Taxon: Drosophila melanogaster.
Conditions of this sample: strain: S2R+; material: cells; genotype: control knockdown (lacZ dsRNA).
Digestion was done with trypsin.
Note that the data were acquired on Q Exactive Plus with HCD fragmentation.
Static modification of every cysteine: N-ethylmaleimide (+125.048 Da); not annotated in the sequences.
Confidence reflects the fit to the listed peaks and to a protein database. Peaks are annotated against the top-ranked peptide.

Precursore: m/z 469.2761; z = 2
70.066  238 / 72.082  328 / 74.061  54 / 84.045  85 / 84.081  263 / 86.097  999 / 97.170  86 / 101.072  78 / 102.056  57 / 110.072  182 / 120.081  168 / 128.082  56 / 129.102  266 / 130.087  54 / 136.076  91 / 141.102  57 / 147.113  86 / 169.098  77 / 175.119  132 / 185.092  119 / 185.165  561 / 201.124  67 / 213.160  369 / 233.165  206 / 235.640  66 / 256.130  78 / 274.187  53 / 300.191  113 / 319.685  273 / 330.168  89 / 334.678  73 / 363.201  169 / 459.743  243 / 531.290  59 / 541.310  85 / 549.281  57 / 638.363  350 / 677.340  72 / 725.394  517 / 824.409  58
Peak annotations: 175.119 -> y1 +R; 235.640 -> y4^2 +PTP; 541.310 -> y5 +A; 638.363 -> y6 +P; 319.685 -> y6^2; 725.394 -> y7 +S; 363.201 -> y7^2; 213.160 -> b2 +VI; 300.191 -> b3 +S; 185.165 -> a2; 141.102 -> int. PA-CO; 169.098 -> int. PA; 185.092 -> int. SP; 201.124 -> int. IS; 256.130 -> int. SPA; 70.066 -> Imm-P; 72.082 -> Imm-V; 74.061 -> Imm-T; 86.097 -> Imm-L/I
Peptide call: VISPAPTPR 98%
Modifications: none; Formula: C42H72N12O12; Calculated mass: 936.5393 Da; Precursor mass error: -1.7 ppm; Cleavages seen: 5 of 8; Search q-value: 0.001